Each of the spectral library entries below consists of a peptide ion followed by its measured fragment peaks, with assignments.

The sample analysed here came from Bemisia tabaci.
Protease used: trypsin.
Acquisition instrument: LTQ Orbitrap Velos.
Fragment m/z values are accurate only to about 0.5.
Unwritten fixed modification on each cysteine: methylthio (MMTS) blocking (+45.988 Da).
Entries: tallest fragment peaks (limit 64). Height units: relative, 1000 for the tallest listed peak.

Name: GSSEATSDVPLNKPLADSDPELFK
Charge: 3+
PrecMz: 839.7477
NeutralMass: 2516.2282
mz_values: [453.38, 515.20, 602.28, 616.41, 633.36, 634.39, 680.49, 717.24, 734.53, 735.35, 737.55, 748.66, 749.57, 775.60, 779.66, 780.36, 784.14, 784.98, 786.01, 792.05, 798.28, 799.41, 805.54, 806.46, 816.31, 817.29, 819.15, 821.71, 822.59, 823.82, 827.83, 828.47, 830.61, 842.66, 891.32, 892.20, 893.15, 934.14, 941.45, 942.76, 943.49, 949.65, 950.37, 951.35, 993.12, 993.94, 1006.53, 1021.35, 1022.35, 1034.65, 1043.63, 1044.42, 1051.34, 1052.39, 1070.37, 1079.19, 1079.94, 1134.52, 1143.60, 1231.50, 1232.46, 1233.42, 1250.35, 1286.45]
intensity_values: [107, 79, 61, 241, 553, 170, 233, 68, 121, 93, 175, 104, 64, 82, 61, 96, 70, 78, 217, 76, 224, 117, 397, 63, 590, 130, 61, 199, 122, 71, 492, 117, 100, 85, 108, 578, 91, 85, 85, 78, 74, 521, 328, 101, 783, 151, 182, 225, 99, 80, 1000, 249, 197, 68, 130, 573, 133, 73, 110, 359, 192, 65, 57, 61]
ion: [null, "b6-H2O", "b7-H2O", "y11++ or y5-NH3", "y5", "y5 isotope", "y12++", "b8-H2O", null, null, "y13++", null, null, null, null, null, null, null, null, null, null, null, null, null, "b9-H2O", "b9-H2O isotope", null, null, null, null, null, null, null, "y15++", null, "y16++", null, null, null, "b19++", null, "y17++", "y8", "y8 isotope", "y18++", null, null, "y9", "y9 isotope", "y19-H2O++", "y19++", null, null, null, null, "y20++", null, "y10", "y21++", "y11", "y11 isotope", null, null, "b13"]
Confidence: very strong, 99%

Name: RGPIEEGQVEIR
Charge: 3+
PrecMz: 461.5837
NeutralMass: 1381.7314
mz_values: [175.11, 258.67, 277.57, 288.45, 289.39, 341.89, 342.90, 351.44, 370.38, 371.15, 379.11, 384.58, 394.64, 399.61, 401.49, 402.52, 407.44, 408.52, 409.44, 411.70, 412.77, 416.10, 417.44, 418.53, 419.47, 424.49, 425.72, 426.49, 429.70, 434.52, 437.82, 438.55, 439.70, 440.64, 443.56, 444.39, 445.38, 447.70, 449.77, 450.46, 451.33, 452.74, 453.48, 454.42, 455.63, 475.03, 483.99, 484.93, 516.30, 517.29, 534.34, 548.32, 553.27, 554.41, 601.30, 604.96, 612.17, 618.58, 644.37, 672.33, 682.36, 701.39, 793.41, 867.40]
intensity_values: [94, 27, 23, 37, 63, 51, 30, 25, 40, 24, 26, 24, 27, 46, 30, 88, 32, 32, 35, 26, 39, 76, 189, 58, 1000, 55, 101, 41, 29, 156, 29, 32, 27, 28, 60, 137, 203, 25, 49, 28, 23, 260, 158, 24, 64, 51, 234, 23, 147, 37, 35, 72, 81, 30, 36, 53, 32, 24, 44, 27, 49, 27, 24, 40]
ion: ["y1", null, null, null, null, null, null, null, null, null, null, null, null, null, null, null, null, null, null, null, null, null, "y3", "y3 isotope", null, null, null, null, null, "b8++", null, null, null, null, null, null, null, null, null, null, null, null, null, null, null, null, "b9++", null, "y4", "y4 isotope", null, "b10++", "b5", "b5 isotope", null, null, null, null, "y5", null, "b6", "y6", null, "b8"]
Confidence: very strong, 99%